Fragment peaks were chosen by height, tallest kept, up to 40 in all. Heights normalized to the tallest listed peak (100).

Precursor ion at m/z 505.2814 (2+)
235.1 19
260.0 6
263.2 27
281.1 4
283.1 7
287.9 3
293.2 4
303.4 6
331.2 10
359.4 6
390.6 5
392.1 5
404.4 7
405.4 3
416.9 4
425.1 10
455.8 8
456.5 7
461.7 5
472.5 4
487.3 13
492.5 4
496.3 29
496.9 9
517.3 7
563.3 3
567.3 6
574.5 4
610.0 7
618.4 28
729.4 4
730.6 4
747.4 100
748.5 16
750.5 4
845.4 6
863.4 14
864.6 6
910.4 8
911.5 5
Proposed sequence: VYETLTGVK, 99%
Modified residues: none | Chemical formula: C46H76N10O15 | Precursor error: -0.9 ppm | Share of listed intensity explained: 66% | Bond coverage: 5 of 8 | Observed mass: 1008.548 Da
Marked peaks:
y7	747.4
precursor-H2O²⁺	496.3
y6	618.4
b2	263.2
a2	235.1
y7 iso1	748.5
b8	863.4
y8	910.4
y8²⁺	455.8
y5	517.3
b8-H2O	845.4
b8 iso1	864.6
y8 iso1	911.5
b3	392.1
y7-H2O	729.4

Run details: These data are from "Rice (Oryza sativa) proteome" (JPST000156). Source organism: Oryza sativa. Sample details: material: undifferentiated cultured cells; extract: tryptic digest. Digestion enzyme: trypsin. Instrument used: LTQ Orbitrap. Fragment masses are of low resolution, good to about 0.5 m/z.